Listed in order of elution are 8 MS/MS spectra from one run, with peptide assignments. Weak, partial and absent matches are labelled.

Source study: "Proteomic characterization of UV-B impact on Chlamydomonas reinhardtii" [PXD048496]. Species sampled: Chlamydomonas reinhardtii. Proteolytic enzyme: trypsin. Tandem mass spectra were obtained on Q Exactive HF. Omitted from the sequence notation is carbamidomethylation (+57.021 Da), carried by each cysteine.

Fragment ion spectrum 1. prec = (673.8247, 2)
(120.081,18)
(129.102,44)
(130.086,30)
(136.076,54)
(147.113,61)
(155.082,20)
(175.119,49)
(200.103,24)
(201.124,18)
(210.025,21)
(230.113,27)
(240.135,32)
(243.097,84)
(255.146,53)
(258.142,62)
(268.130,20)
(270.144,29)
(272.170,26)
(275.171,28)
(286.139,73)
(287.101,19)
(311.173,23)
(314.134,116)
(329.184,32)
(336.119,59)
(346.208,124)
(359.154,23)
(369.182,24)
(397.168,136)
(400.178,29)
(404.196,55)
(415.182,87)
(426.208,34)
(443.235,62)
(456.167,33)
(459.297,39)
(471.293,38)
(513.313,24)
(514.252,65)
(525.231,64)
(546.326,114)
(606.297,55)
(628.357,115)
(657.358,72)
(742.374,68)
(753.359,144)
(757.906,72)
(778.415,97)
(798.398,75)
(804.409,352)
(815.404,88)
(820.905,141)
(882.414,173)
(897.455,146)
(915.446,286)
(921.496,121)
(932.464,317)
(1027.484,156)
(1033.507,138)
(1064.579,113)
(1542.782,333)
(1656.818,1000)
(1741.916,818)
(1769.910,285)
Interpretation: (fo)-VDATQEESLAQK
Confidence: 0.90
Theoretical neutral mass: 1345.6361 Da
What each peak is:
804.409: y7
932.464: y8
915.446: y8-NH3
1033.507: y9
397.168: b4-H2O
346.208: y3
314.134: b3
546.326: y5
415.182: b4
243.097: b2
286.139: a3
657.358: y6-H2O
525.231: b5-H2O
258.142: y2-NH3
147.113: y1
129.102: y1-H2O
459.297: y4
329.184: y3-NH3
130.086: y1-NH3
275.171: y2
359.154: TQE internal

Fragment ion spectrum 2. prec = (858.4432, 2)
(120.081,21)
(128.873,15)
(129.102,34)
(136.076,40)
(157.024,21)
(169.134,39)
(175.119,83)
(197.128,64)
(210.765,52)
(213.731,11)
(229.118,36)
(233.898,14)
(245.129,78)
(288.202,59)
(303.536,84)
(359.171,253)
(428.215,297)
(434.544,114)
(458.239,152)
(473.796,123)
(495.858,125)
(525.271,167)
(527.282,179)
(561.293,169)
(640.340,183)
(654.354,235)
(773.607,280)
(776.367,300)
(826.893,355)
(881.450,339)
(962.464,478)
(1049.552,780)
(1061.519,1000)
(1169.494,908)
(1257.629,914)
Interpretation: VPFNPVVADGSAAGATGGK selected as M+1
Confidence: 0.90
Theoretical neutral mass: 1713.8686 Da
What each peak is:
1061.519: y13
1257.629: y15
962.464: y12
359.171: PFN internal
654.354: b6
561.293: y7
458.239: b4
197.128: b2
169.134: a2
129.102: y1-H2O
120.081: imm. F

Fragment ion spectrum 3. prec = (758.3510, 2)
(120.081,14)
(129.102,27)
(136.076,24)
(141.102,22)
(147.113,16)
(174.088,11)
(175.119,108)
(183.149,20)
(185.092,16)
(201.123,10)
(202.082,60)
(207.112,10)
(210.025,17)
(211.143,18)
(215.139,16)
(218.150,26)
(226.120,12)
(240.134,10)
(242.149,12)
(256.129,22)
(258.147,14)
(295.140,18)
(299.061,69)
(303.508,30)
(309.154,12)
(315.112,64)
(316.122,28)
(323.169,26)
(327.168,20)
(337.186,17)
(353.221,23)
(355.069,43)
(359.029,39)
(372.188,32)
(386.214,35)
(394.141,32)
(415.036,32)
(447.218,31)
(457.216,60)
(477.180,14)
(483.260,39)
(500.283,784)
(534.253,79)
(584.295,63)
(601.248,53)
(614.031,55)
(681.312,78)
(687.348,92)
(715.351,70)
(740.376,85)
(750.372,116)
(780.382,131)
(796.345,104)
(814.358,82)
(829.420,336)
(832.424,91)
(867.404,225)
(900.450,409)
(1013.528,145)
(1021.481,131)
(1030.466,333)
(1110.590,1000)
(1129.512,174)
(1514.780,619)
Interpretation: APGCVYSVFSNDAK selected as M+1
Confidence: 0.99
Theoretical neutral mass: 1513.6871 Da
What each peak is:
1030.466: y9
867.404: y8
780.382: y7
534.253: y5
681.312: y6
447.218: y4
129.102: y1-H2O
218.150: y2
136.076: imm. Y
141.102: a2
147.113: y1
120.081: imm. F
226.120: b3
201.123: y2-NH3

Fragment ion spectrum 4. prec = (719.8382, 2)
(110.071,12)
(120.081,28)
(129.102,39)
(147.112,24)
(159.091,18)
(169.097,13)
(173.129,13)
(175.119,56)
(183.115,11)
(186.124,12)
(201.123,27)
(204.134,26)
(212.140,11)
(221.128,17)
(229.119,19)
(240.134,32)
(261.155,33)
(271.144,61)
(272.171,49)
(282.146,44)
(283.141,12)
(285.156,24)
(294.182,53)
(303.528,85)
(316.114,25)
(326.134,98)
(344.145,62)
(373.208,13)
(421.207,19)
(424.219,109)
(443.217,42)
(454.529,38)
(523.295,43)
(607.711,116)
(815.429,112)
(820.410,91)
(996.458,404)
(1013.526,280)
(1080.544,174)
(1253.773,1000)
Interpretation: (fo)-ISDVASDAEVYGGK
Confidence: 0.90
Theoretical neutral mass: 1437.6624 Da
What each peak is:
996.458: y10
424.219: y4
326.134: b3-H2O
344.145: b3
523.295: y5
443.217: b4
129.102: y1-H2O
261.155: y3
201.123: a2
204.134: y2
316.114: DAE internal
147.112: y1
229.119: b2
186.124: y2-H2O

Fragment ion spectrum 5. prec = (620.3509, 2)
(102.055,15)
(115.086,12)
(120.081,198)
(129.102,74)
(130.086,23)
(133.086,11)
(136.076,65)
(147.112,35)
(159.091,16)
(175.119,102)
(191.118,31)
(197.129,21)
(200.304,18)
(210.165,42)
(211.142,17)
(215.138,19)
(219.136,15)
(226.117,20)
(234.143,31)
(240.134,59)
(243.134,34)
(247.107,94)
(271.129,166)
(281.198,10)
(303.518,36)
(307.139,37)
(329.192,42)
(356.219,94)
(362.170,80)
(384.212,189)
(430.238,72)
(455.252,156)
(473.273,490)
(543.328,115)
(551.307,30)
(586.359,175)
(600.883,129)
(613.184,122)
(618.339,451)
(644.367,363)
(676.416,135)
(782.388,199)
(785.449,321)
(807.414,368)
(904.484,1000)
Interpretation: (fo)-ELLAAQLPAASK
Confidence: 0.90
Theoretical neutral mass: 1238.6871 Da
What each peak is:
473.273: y5
785.449: y8
384.212: b3
586.359: y6
271.129: b2
455.252: b4
356.219: a3
129.102: y1-H2O
240.134: PAA internal
147.112: y1
243.134: a2
234.143: y2
130.086: y1-NH3
102.055: imm. E

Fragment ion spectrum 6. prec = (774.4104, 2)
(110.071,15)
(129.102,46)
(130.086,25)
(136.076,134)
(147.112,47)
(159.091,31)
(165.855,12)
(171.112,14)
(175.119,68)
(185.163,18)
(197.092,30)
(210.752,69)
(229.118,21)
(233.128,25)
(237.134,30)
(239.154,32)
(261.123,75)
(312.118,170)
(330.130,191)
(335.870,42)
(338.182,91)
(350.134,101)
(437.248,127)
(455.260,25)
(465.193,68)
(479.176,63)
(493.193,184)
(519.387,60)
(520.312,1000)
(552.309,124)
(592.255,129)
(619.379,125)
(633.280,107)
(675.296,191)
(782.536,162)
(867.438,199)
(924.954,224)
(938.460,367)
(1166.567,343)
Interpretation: (fo)-VSDYVTVHVPYIK
Confidence: 0.90
Theoretical neutral mass: 1546.8031 Da
What each peak is:
520.312: y4
330.130: b3
675.296: b6-H2O
493.193: b4
312.118: b3-H2O
136.076: imm. Y
592.255: b5
437.248: VTVH internal
619.379: y5
338.182: TVH internal
261.123: PY internal
465.193: a4
147.112: y1
129.102: y1-H2O
197.092: b2-H2O
237.134: VH internal
130.086: y1-NH3
233.128: PY-CO internal
110.071: imm. H

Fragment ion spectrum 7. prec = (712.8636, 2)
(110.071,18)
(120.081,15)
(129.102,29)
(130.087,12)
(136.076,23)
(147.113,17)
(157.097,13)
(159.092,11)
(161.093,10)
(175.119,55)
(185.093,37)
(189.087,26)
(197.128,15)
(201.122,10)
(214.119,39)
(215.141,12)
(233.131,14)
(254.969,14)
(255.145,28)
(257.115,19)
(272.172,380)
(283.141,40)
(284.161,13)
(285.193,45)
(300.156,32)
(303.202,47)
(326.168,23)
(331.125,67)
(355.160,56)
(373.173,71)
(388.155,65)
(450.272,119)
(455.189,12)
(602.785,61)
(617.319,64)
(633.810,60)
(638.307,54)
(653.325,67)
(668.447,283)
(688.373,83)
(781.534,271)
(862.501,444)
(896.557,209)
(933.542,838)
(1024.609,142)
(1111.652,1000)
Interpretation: (fo)-IDMIHSSILDPR
Confidence: 0.40
What each peak is:
272.172: y2
388.155: b3
633.810: y11-NH3++
175.119: y1
638.307: b5
255.145: y2-NH3
257.115: b2
110.071: imm. H

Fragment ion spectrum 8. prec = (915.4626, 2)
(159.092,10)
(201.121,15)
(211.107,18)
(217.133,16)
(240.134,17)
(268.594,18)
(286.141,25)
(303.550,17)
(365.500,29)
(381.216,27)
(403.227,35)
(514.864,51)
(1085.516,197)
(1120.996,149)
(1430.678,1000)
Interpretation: EVGLPFTAYYAVDEVR selected as M+1
Confidence: 0.90
Theoretical neutral mass: 1827.9043 Da
What each peak is:
1430.678: y12
1085.516: y9
403.227: y3
381.216: b4-H2O
286.141: b3
211.107: b2-H2O
201.121: a2